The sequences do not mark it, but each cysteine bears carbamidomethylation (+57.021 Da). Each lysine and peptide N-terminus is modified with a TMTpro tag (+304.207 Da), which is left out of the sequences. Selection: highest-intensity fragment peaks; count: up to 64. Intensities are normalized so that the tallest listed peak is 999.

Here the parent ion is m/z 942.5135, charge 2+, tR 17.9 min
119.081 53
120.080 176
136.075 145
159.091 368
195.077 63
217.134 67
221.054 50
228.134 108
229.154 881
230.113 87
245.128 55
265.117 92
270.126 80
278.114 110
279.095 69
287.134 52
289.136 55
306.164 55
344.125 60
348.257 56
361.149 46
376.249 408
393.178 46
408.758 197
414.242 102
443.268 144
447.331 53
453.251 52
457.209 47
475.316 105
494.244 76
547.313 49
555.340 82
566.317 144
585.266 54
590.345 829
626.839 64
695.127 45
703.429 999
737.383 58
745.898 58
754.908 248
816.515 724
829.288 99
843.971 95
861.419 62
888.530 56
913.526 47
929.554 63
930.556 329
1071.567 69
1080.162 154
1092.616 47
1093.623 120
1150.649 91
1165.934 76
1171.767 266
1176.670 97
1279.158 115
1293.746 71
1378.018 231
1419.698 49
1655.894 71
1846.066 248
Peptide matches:
* AVDLLNYTQWFPI [secure]
Elemental formula: C85[13C]7H135N17[15N]2O23
Mass error: -1.6 ppm
Protein's organism: Homo sapiens
Precursor neutral mass: 1883.012 Da
Specificity: one end was not made by the enzyme
Order taken from the database: T8-F11, P12-I13
Identified fragments: 120.08 is imm(F), 136.08 is imm(Y), 159.09 is imm(W), 217.13 is FP-CO internal, 228.13 is LN internal, 229.15 is y2, 230.11 is TQ internal, 245.13 is FP internal, 265.12 is YT internal, 278.11 is NY internal, 348.26 is a1, 376.25 is b1, 393.18 is YTQ internal, 447.33 is a2, 475.32 is b2, 590.35 is b3, 703.43 is b4, 816.52 is b5, 913.53 is b6-NH3, 930.56 is b6, 1093.62 is b7, 1176.67 is b8-H2O, 1655.89 is b11

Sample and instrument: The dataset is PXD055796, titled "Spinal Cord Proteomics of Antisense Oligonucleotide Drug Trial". The sample comes from Homo sapiens. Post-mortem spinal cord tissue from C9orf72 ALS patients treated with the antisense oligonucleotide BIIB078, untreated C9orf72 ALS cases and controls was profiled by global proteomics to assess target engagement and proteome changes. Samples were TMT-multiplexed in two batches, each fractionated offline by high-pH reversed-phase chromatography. Protease used: trypsin. These are HCD spectra acquired on Orbitrap Astral.